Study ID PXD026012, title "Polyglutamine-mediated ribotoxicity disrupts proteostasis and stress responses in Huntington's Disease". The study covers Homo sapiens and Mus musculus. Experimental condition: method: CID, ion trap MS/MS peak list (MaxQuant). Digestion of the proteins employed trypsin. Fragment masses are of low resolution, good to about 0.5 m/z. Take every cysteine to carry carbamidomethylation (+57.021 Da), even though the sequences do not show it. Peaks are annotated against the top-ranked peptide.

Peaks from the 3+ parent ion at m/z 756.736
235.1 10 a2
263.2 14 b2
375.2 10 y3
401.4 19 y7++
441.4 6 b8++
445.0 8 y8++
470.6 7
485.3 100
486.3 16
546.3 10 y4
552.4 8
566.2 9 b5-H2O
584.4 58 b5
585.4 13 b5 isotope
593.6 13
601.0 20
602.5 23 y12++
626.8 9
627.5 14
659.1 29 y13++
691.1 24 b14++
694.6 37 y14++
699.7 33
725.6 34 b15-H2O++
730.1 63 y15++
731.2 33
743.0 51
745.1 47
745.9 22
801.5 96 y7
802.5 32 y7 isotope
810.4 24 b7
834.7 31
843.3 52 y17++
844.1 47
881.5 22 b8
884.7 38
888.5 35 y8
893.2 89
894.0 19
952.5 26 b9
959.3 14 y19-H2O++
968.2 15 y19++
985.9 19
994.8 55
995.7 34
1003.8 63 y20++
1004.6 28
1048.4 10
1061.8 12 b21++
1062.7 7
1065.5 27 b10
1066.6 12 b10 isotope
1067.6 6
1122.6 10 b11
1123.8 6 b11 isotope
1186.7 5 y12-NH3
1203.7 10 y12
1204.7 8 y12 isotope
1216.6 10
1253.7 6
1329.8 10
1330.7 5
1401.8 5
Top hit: YVASYLLAALGGNSSPSAK[Carbamyl]DIK
Confidence: fairly confident, 85%
Other contenders: another sequence or form [doubtful, 15%]
Modifications: carbamylation on K19
Elemental formula: C101H162N26O33
Theoretical neutral mass: 2267.1798 Da
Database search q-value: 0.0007
Observed mass: 2267.186 Da